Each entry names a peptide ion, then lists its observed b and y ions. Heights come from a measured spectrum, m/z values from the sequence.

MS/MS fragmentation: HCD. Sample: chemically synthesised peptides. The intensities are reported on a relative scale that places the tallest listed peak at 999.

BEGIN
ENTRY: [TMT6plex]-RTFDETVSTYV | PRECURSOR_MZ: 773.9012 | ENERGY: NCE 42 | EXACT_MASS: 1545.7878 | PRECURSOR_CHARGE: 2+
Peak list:
118.0863 Th, 63 "y1";
281.1496 Th, 444 "y2";
386.2713 Th, 174 "b1";
439.7321 Th, 793 "b5 2+";
487.3190 Th, 95 "b2";
490.2560 Th, 999 "b6 2+";
539.7902 Th, 412 "b7 2+";
583.3062 Th, 301 "b8 2+";
633.8300 Th, 79 "b9 2+";
634.3874 Th, 95 "b3";
749.4144 Th, 840 "b4";
878.4570 Th, 333 "b5";
979.5046 Th, 333 "b6";
1078.5730 Th, 63 "b7";
1165.6051 Th, 79 "b8"
END

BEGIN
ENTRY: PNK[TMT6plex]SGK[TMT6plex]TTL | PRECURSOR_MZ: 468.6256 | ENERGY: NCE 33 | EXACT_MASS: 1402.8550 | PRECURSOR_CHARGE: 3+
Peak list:
132.1019 Th, 40 "y1";
212.1030 Th, 290 "b2";
233.1496 Th, 60 "y2";
285.1841 Th, 440 "b3 2+";
328.7001 Th, 110 "b4 2+";
357.2108 Th, 60 "b5 2+";
535.8398 Th, 240 "b6 2+";
569.3608 Th, 90 "b3";
586.3636 Th, 100 "b7 2+";
596.8869 Th, 509 "y7 2+";
636.8875 Th, 50 "b8 2+";
653.9084 Th, 999 "y8 2+";
691.4551 Th, 80 "y4";
748.4766 Th, 210 "y5";
835.5087 Th, 240 "y6"
END

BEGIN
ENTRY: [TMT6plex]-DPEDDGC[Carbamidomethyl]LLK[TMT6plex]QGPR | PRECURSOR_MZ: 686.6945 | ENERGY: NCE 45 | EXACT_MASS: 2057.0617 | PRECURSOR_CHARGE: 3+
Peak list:
175.1190 Th, 170 "y1";
272.1717 Th, 70 "y2";
329.1932 Th, 160 "y3";
345.1971 Th, 999 "b1";
407.7585 Th, 20 "y5 2+";
442.2499 Th, 80 "b2";
457.2518 Th, 120 "y4";
464.3005 Th, 30 "y6 2+";
520.8425 Th, 30 "y7 2+";
571.2925 Th, 150 "b3";
600.8578 Th, 10 "y8 2+";
629.3686 Th, 200 "y9 2+";
686.3195 Th, 270 "b4";
686.8821 Th, 60 "y10 2+";
744.3955 Th, 40 "y11 2+";
801.3464 Th, 210 "b5";
808.9168 Th, 20 "y12 2+";
814.5096 Th, 70 "y5";
857.4432 Th, 120 "y13 2+";
858.3679 Th, 120 "b6";
927.5937 Th, 60 "y6";
1018.3985 Th, 150 "b7";
1040.6777 Th, 30 "y7";
1131.4825 Th, 60 "b8";
1244.5667 Th, 30 "b9";
1257.7299 Th, 80 "y9";
1372.7568 Th, 20 "y10";
1487.7838 Th, 20 "y11";
1616.8264 Th, 10 "y12"
END

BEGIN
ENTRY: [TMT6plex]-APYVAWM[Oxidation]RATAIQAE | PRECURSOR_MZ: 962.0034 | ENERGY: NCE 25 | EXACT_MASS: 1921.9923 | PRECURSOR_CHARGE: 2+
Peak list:
148.0604 Th, 20 "y1";
301.2073 Th, 999 "b1";
347.1561 Th, 130 "y3";
398.2601 Th, 30 "b2";
460.2402 Th, 50 "y4";
561.3234 Th, 80 "b3";
610.8260 Th, 50 "b8 2+";
660.3918 Th, 220 "b4";
696.8684 Th, 40 "b10 2+";
703.3621 Th, 40 "y7";
731.4290 Th, 140 "b5";
732.3870 Th, 80 "b11 2+";
788.9290 Th, 270 "b12 2+";
811.9034 Th, 210 "y14 2+";
852.9583 Th, 519 "b13 2+";
1192.5779 Th, 50 "y10";
1263.6150 Th, 60 "y11";
1362.6835 Th, 40 "y12";
1576.8507 Th, 40 "b12";
1622.7996 Th, 110 "y14"
END

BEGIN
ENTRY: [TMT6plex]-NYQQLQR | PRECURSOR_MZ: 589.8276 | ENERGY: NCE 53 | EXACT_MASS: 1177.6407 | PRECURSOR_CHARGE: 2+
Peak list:
175.1190 Th, 719 "y1";
303.1775 Th, 110 "y2";
344.2131 Th, 999 "b1";
416.2616 Th, 70 "y3";
507.2765 Th, 669 "b2";
544.3202 Th, 40 "y4";
635.3350 Th, 420 "b3";
672.3787 Th, 30 "y5";
763.3936 Th, 90 "b4";
835.4421 Th, 30 "y6"
END

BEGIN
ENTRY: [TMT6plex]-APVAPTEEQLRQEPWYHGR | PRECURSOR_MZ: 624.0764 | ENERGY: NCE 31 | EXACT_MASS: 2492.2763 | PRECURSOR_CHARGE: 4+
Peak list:
175.1190 Th, 20 "y1";
185.1033 Th, 20 "y3 2+";
232.1404 Th, 30 "y2";
266.6350 Th, 20 "y4 2+";
301.2073 Th, 270 "b1";
369.1993 Th, 100 "y3";
398.2601 Th, 50 "b2";
408.2010 Th, 140 "y6 2+";
497.3285 Th, 689 "b3";
532.2626 Th, 140 "y4";
533.5989 Th, 10 "y12 3+";
568.3656 Th, 999 "b4";
576.6132 Th, 10 "y13 3+";
610.2957 Th, 10 "y14 3+";
614.8021 Th, 50 "y9 2+";
642.6466 Th, 539 "y15 3+";
666.3256 Th, 50 "y16 3+";
671.3442 Th, 80 "y10 2+";
711.4011 Th, 20 "b11 2+";
718.3420 Th, 60 "y5";
735.3735 Th, 140 "y11 2+";
766.4661 Th, 30 "b6";
775.4304 Th, 40 "b12 2+";
799.8948 Th, 250 "y12 2+";
815.3947 Th, 180 "y6";
839.9517 Th, 210 "b13 2+";
864.4161 Th, 370 "y13 2+";
888.4781 Th, 10 "b14 2+";
895.5087 Th, 20 "b7";
914.9399 Th, 539 "y14 2+";
963.4663 Th, 749 "y15 2+";
981.5178 Th, 40 "b15 2+";
998.9849 Th, 80 "y16 2+";
1063.0494 Th, 20 "b16 2+";
1072.4958 Th, 20 "y8"
END